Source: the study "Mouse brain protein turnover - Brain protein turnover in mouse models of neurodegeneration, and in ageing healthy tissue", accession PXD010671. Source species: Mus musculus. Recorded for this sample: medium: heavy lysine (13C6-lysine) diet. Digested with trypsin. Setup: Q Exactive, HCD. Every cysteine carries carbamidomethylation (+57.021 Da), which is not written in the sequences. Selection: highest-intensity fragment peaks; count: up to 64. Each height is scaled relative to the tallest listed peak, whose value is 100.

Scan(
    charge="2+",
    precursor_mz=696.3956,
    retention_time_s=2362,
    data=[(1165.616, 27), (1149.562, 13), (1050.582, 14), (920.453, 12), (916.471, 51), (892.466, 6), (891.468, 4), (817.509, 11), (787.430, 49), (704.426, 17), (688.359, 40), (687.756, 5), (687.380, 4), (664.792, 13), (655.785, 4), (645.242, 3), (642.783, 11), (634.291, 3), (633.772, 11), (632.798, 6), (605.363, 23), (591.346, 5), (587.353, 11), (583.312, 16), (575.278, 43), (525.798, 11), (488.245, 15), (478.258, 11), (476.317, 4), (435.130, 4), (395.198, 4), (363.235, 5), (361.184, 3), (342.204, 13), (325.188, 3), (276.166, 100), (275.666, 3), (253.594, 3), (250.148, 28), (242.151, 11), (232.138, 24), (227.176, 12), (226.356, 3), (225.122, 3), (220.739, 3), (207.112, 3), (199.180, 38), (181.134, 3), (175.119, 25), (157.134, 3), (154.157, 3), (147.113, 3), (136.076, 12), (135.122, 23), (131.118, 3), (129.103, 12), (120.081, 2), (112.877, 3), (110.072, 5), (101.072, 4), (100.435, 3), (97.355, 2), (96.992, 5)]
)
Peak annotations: {"110.072": "imm H", "175.119": "y1", "232.138": "y2", "361.184": "y3", "575.278": "y5", "687.380": "p-H2O++", "688.359": "y6", "704.426": "b7", "817.509": "b8"}
Rank 1: KGVHPGKLDVEGR 0.90
PTMs: none | Formula: C60H102N20O18 | Monoisotopic mass: 1390.7681 Da | Error: +6.1 ppm | Bonds covered: 5 of 12 | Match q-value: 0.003 | Protein match: Uveal autoantigen with coiled-coil domains and ankyrin repeats (Uaca, Q8CGB3) | Precursor neutral mass: 1390.777 Da | Stretches of unproven order: K1-K7, D9-V10